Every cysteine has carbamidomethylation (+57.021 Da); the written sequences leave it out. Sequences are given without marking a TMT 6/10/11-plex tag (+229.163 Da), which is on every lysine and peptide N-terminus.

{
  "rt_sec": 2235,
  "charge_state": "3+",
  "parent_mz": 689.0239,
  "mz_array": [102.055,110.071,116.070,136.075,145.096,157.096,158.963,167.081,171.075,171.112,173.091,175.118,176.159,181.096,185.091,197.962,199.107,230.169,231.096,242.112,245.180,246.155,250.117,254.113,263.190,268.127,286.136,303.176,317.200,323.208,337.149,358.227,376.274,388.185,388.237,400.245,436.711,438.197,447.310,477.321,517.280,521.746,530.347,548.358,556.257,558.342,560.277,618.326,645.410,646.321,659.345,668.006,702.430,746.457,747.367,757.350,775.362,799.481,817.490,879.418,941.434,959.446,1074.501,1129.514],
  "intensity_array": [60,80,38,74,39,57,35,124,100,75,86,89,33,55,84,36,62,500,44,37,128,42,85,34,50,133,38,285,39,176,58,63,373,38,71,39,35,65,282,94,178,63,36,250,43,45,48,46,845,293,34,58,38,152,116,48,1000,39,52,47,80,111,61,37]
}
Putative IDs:
1) SAEEEPSTSTATPTAK	0.99
Monoisotopic mass: 2064.0628 Da | Intensity explained: 74% | Bonds covered: 12 of 15 | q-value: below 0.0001 | Protein match: RING-type E3 ubiquitin-protein ligase PPIL2 (Ppil2, Q9D787) | Species: Mus musculus
Fragment assignments: 775.362 -> b5+ | 645.410 -> y4+ | 230.169 -> cleaved tag | 376.274 -> y1+ | 646.321 -> b4+ | 447.310 -> y2+ | 548.358 -> y3+ | 517.280 -> b3+ | 323.208 -> y4++ | 746.457 -> y5+ | 268.127 -> internal PST-H2O | 167.081 -> internal PS-H2O | 747.367 -> a5+ | 959.446 -> b7+ | 173.091 -> internal TA | 185.091 -> internal PS | 941.434 -> b7-H2O+ | 171.112 -> internal TP-CO | 388.237 -> b2+ | 199.107 -> internal TP | 102.055 -> imm. E | 157.096 -> internal PS-CO | 181.096 -> internal TP-H2O | 817.490 -> y6+ | 757.350 -> b5-H2O+ | 618.326 -> a4+ | 145.096 -> internal TA-CO | 400.245 -> y6-H2O++ | 799.481 -> y6-H2O+ | 317.200 -> b1+ | 286.136 -> internal PST | 1129.514 -> b9-H2O+ | 530.347 -> y3-H2O+

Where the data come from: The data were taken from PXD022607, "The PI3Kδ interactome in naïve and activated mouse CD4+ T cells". The sample under study is from Mus musculus. Conditions of this sample: material: CD4+ T cell blasts; extract: streptavidin affinity purification; mixed: p110δ-AviTag vs control pull-down, unstimulated vs TCR-stimulated. Protease: trypsin. Mass spectrometer: Q Exactive Plus. Fragmentation method: HCD.